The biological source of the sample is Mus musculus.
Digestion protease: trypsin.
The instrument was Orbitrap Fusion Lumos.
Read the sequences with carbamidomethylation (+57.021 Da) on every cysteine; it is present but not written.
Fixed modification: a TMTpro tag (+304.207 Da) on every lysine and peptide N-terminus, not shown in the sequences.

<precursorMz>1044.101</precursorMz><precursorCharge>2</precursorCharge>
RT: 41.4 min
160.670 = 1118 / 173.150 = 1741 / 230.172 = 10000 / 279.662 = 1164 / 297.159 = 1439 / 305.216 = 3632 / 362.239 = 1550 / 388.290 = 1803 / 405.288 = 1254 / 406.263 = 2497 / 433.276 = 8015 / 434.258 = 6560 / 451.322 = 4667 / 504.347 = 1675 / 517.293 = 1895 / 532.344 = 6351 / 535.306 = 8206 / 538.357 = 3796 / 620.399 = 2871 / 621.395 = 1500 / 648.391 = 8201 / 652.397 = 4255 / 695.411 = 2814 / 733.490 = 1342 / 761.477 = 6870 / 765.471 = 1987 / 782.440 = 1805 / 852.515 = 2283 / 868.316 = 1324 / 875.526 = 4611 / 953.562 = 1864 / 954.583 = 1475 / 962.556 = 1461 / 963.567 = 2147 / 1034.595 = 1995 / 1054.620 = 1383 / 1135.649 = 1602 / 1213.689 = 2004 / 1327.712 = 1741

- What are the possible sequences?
  ETLLNSATTSLNSK, 99%

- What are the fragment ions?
  y1 +K 451.322; y2 +S 538.357; y3 +N 652.397; y5 +SL 852.515; y6 +T 953.562; y7 +T 1054.620; b1 +E 434.258; b2 +T 535.306; b3 +L 648.391; b4 +L 761.477; b5 +N 875.526; b6 +S 962.556; b2-H2O 517.293; a1 406.263; a3 620.399; intact tag 305.216